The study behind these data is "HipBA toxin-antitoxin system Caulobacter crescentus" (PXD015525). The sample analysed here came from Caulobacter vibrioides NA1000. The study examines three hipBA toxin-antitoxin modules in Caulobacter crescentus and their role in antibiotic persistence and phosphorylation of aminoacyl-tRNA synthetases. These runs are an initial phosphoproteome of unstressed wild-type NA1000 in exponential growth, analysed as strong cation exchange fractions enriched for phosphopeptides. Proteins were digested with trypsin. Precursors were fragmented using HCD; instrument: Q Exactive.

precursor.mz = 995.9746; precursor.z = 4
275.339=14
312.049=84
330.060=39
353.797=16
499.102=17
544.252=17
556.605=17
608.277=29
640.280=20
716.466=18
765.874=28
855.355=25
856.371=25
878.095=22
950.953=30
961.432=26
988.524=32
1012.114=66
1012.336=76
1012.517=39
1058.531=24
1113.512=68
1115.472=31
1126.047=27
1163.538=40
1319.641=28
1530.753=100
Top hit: FTYGGGGSGAPYVLSQLTGSYQQMPDFLDTQHSIETK
Match confidence: about even
Could also be: none close
Assigned peaks:
  1530.75 y13
  1163.54 y20++
  1115.47 b12
  950.95 y16-NH3++
  765.87 y13++
  855.36 b10
  1058.53 y9
  640.28 b7